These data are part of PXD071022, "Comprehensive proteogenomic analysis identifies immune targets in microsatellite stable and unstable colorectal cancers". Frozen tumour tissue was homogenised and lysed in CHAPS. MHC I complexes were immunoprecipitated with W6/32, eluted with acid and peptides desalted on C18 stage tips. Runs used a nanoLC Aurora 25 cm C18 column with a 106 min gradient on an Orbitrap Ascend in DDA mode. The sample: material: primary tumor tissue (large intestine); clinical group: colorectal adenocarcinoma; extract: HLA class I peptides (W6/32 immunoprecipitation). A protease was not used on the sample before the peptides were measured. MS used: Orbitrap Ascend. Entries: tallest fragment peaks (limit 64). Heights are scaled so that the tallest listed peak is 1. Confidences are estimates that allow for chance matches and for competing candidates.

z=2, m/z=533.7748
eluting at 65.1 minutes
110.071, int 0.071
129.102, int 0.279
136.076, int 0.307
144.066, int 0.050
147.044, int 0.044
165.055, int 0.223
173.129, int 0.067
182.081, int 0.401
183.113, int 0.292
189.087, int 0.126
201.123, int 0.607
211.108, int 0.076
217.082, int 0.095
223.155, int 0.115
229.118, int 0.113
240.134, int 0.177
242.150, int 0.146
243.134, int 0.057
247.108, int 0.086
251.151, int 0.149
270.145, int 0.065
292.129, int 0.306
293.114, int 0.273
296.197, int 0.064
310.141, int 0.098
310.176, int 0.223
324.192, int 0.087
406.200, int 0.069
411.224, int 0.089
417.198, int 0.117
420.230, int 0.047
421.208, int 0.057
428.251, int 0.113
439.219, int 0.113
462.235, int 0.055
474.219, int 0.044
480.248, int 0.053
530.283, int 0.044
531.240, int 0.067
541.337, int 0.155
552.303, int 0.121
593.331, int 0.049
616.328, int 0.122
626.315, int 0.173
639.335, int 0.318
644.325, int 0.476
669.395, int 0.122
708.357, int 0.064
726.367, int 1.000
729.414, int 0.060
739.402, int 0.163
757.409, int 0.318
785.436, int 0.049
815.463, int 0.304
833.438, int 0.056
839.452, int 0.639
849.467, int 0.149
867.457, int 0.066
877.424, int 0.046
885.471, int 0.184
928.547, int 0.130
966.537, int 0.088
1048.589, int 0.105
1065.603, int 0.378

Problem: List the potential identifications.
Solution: DTKEGILQY
Confidence: 99%
Close rivals: none

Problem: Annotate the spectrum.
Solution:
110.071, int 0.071 ?
129.102, int 0.279 ?
136.076, int 0.307 imm(Y)
144.066, int 0.050 ?
147.044, int 0.044 ?
165.055, int 0.223 ?
173.129, int 0.067 ?
182.081, int 0.401 y1+
183.113, int 0.292 ?
189.087, int 0.126 a2+
201.123, int 0.607 ?
211.108, int 0.076 ?
217.082, int 0.095 b2+
223.155, int 0.115 ?
229.118, int 0.113 ?
240.134, int 0.177 ?
242.150, int 0.146 ?
243.134, int 0.057 ?
247.108, int 0.086 ?
251.151, int 0.149 ?
270.145, int 0.065 ?
292.129, int 0.306 y2-H2O+
293.114, int 0.273 y2-NH3+
296.197, int 0.064 ?
310.141, int 0.098 y2+
310.176, int 0.223 ?
324.192, int 0.087 ?
406.200, int 0.069 y3-NH3+
411.224, int 0.089 ?
417.198, int 0.117 ?
420.230, int 0.047 ?
421.208, int 0.057 ?
428.251, int 0.113 internal KEGI
439.219, int 0.113 ?
462.235, int 0.055 ?
474.219, int 0.044 b4+
480.248, int 0.053 ?
530.283, int 0.044 ?
531.240, int 0.067 b5+
541.337, int 0.155 ?
552.303, int 0.121 ?
593.331, int 0.049 y5+
616.328, int 0.122 a6+
626.315, int 0.173 b6-H2O+
639.335, int 0.318 ?
644.325, int 0.476 b6+
669.395, int 0.122 ?
708.357, int 0.064 ?
726.367, int 1.000 ?
729.414, int 0.060 a7+
739.402, int 0.163 b7-H2O+
757.409, int 0.318 b7+
785.436, int 0.049 ?
815.463, int 0.304 ?
833.438, int 0.056 y7-NH3+
839.452, int 0.639 ?
849.467, int 0.149 ?
867.457, int 0.066 b8-H2O+
877.424, int 0.046 ?
885.471, int 0.184 b8+
928.547, int 0.130 ?
966.537, int 0.088 ?
1048.589, int 0.105 ?
1065.603, int 0.378 ?
Looks chimeric with: EVISSLEKY, 2+, precursor 534.29. Ions: 229.118 -> b2+, 310.176 -> y2+, 439.219 -> y3+, 552.303 -> y4+, 639.335 -> y5+, 726.367 -> y6+, 839.452 -> y7+